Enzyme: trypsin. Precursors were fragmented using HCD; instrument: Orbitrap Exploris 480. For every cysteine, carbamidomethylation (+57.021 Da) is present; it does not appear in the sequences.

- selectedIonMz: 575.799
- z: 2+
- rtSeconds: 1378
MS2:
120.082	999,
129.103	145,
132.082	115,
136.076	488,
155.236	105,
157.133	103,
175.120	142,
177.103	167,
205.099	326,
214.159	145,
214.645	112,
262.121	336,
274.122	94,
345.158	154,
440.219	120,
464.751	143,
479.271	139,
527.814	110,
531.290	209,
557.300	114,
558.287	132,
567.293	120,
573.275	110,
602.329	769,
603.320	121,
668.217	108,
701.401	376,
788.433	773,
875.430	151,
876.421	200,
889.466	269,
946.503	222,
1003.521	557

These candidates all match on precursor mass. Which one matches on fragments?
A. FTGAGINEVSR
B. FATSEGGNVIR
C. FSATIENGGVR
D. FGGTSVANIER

The peptide is FGGTSVANIER (D).

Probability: 99%
Labelled peaks:
m/z 120.082: imm F
m/z 788.433: y7+
m/z 602.329: y5+
m/z 1003.521: y10+
m/z 701.401: y6+
m/z 262.121: b3+
m/z 205.099: b2+
m/z 946.503: y9+
m/z 531.290: y4+
m/z 177.103: a2+
m/z 345.158: b4-H2O+
m/z 464.751: y9-H2O++
m/z 175.120: y1+
m/z 567.293: precursor-NH3++